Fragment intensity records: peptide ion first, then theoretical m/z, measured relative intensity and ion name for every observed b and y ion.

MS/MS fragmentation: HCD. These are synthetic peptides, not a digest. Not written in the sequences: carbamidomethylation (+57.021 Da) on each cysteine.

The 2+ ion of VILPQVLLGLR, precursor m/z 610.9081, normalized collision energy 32
• 175.119   28 y1+
• 213.160   611 b2+
• 286.200   2 y5++
• 288.203   7 y2+
• 326.244   52 b3+
• 345.224   70 y3+
• 399.763   11 y7++
• 423.297   2 b4+
• 448.290   720 y8++
• 458.309   78 y4+
• 504.832   124 y9++
• 551.355   25 b5+
• 571.393   154 y5+
• 650.424   8 b6+
• 670.461   229 y6+
• 763.508   2 b7+
• 798.520   130 y7+
• 895.572   999 y8+
• 1008.656   202 y9+
• 1121.740   9 y10+

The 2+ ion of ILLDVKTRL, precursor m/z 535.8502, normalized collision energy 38
• 132.102   28 y1+
• 227.175   437 b2+
• 259.176   21 y4++
• 288.203   32 y2+
• 308.711   131 y5++
• 340.259   9 b3+
• 366.224   177 y6++
• 389.251   164 y3+
• 422.766   213 y7++
• 455.286   32 b4+
• 479.308   114 y8++
• 517.346   333 y4+
• 616.414   646 y5+
• 731.441   999 y6+
• 844.525   933 y7+
• 957.609   174 y8+

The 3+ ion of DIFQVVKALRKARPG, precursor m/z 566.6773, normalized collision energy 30
• 165.100   40 y3++
• 173.092   64 y2+
• 229.118   194 b2+
• 376.187   52 b3+
• 399.259   20 y7++
• 434.777   40 y8++
• 498.825   93 y9++
• 504.245   31 b4+
• 528.325   85 y5+
• 548.359   353 y10++
• 597.893   622 y11++
• 661.923   602 y12++
• 702.382   20 b6+
• 735.457   999 y13++

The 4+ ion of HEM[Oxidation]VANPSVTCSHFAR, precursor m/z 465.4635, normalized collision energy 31
• 175.119   200 y1+
• 207.576   90 b3++
• 246.156   131 y2+
• 257.110   95 b4++
• 267.109   280 b2+
• 292.628   146 b5++
• 309.161   51 y5++
• 387.854   482 y10+++
• 389.177   117 y6++
• 393.224   253 y3+
• 414.144   528 b3+
• 439.701   532 y7++
• 489.235   296 y8++
• 513.213   999 b4+
• 530.283   217 y4+
• 532.751   441 y9++
• 581.277   652 y10++
• 584.250   428 b5+
• 617.315   332 y5+
• 638.299   65 y11++
• 698.293   372 b6+
• 777.346   355 y6+
• 878.394   685 y7+
• 977.462   244 y8+
• 1064.494   240 y9+

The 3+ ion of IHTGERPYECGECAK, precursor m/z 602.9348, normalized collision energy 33
• 147.113   100 y1+
• 218.150   65 y2+
• 251.150   436 b2+
• 347.685   3 b6++
• 352.198   32 b3+
• 378.181   83 y3+
• 507.223   8 y4+
• 538.262   3 b5+
• 542.265   5 b9++
• 557.221   18 y9++
• 564.245   36 y5+
• 622.280   6 b10++
• 635.271   35 y10++
• 650.791   8 b11++
• 694.363   4 b6+
• 699.792   12 y11++
• 715.312   21 b12++
• 724.275   58 y6+
• 728.303   261 y12++
• 778.827   999 y13++
• 795.327   6 b13++
• 830.846   9 b14++
• 847.357   51 y14++
• 853.318   21 y7+
• 1016.381   6 y8+
• 1083.522   3 b9+
• 1113.434   55 y9+

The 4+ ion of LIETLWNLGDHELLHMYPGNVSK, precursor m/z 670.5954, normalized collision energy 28
• 147.113   22 y1+
• 227.175   486 b2+
• 234.145   49 y2+
• 301.169   7 y6++
• 333.213   5 y3+
• 356.218   83 b3+
• 448.221   5 y8++
• 457.266   55 b4+
• 504.278   9 y5+
• 508.926   9 y13+++
• 516.750   55 y9++
• 566.275   18 y15+++
• 570.350   14 b5+
• 573.292   12 y10++
• 601.330   136 y6+
• 603.970   28 y16+++
• 629.834   13 y11++
• 639.329   5 b16+++
• 641.984   70 y17+++
• 694.356   17 y12++
• 704.011   304 y18+++
• 741.705   214 y19+++
• 756.429   7 b6+
• 762.885   51 y13++
• 764.394   78 y7+
• 775.388   296 y20+++
• 818.402   999 y21+++
• 820.398   22 y14++
• 848.909   210 y15++
• 856.097   108 y22+++
• 895.434   57 y8+
• 905.451   91 y16++
• 962.473   180 y17++
• 1032.493   22 y9+
• 1055.512   136 y18++
• 1112.054   24 y19++
• 1145.577   8 y10+
• 1162.578   6 y20++
• 1421.706   7 b12+

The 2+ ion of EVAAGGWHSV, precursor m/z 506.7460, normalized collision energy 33
• 118.086   41 y1+
• 205.118   37 y2+
• 229.118   380 b2+
• 300.155   149 b3+
• 321.653   24 y6++
• 342.177   748 y3+
• 357.172   45 y7++
• 371.193   23 b4+
• 528.257   101 y4+
• 585.278   175 y5+
• 642.299   999 y6+
• 713.337   567 y7+
• 784.374   765 y8+

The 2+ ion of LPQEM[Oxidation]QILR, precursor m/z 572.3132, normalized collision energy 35
• 175.119   380 y1+
• 211.144   156 b2+
• 288.203   156 y2+
• 339.203   58 b3+
• 401.287   53 y3+
• 467.245   63 y7++
• 468.245   37 b4+
• 515.771   999 y8++
• 529.346   73 y4+
• 676.381   87 y5+
• 743.339   32 b6+
• 805.424   206 y6+
• 933.482   166 y7+
• 1030.535   77 y8+

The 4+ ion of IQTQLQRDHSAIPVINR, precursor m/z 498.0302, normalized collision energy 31
• 175.119   81 y1+
• 242.150   107 b2+
• 289.162   48 y2+
• 299.687   478 y5++
• 343.198   15 b3+
• 356.229   21 y6++
• 374.200   16 b9+++
• 374.540   10 y10+++
• 402.246   320 y3+
• 403.211   62 b10+++
• 426.890   49 b11+++
• 471.256   10 b4+
• 492.267   20 b8++
• 501.314   193 y4+
• 560.797   91 b9++
• 561.307   53 y10++
• 598.367   999 y5+
• 604.313   219 b10++
• 626.010   44 y16+++
• 639.831   370 b11++
• 696.373   143 b12++
• 703.387   10 y12++
• 711.451   31 y6+
• 759.929   14 y13++
• 782.488   14 y7+
• 823.958   12 y14++
• 869.520   13 y8+
• 983.527   11 b8+
• 1278.655   7 b11+